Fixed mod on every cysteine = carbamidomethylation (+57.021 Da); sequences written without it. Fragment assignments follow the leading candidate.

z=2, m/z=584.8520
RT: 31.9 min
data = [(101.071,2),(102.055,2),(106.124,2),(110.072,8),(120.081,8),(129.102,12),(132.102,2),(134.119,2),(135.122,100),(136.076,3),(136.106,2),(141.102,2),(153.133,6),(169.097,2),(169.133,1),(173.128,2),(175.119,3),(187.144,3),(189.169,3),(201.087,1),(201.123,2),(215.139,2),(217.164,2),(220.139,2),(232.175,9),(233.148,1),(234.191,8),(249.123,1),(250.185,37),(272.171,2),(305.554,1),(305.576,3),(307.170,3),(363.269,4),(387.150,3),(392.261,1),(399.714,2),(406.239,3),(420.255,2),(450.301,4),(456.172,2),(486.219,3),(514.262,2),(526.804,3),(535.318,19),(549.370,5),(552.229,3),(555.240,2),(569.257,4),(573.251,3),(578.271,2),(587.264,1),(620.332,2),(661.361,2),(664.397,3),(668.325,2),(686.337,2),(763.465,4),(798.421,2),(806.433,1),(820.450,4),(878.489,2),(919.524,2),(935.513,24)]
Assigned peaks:
y1-H2O 135.12
y1-NH3 136.11
y1 153.13
b2-NH3 217.16
y2-H2O 232.18
b2 234.19
y2 250.19
internal K[Label:13C(6)]GD 307.17
y3 363.27
internal GDVD 387.15
b4 406.24
y4 450.30
y10-NH3++ 526.80
y10++ 535.32
y5 549.37
b6 620.33
y6 664.40
y7 763.47
b8 806.43
y8 878.49
b9 919.52
y9 935.51
Top candidate: VK[Label:13C(6)]GDVDVSLPK[Label:13C(6)] (99%)
Mods: a heavy SILAC label on K2 and a heavy SILAC label on K11
Mass error: -0.6 ppm
Matched intensity: 69%
Source protein: AHNAK nucleoprotein (Ahnak, E9Q616)
Neutral mass: 1167.689 Da
Residues the ladder does not order: none

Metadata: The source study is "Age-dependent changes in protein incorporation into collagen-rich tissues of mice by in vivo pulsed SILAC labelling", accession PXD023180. This one is from Mus musculus. Experimental condition: treatment: pulsed SILAC heavy lysine diet. Digestion enzyme: trypsin. MS2 fragmentation method: HCD.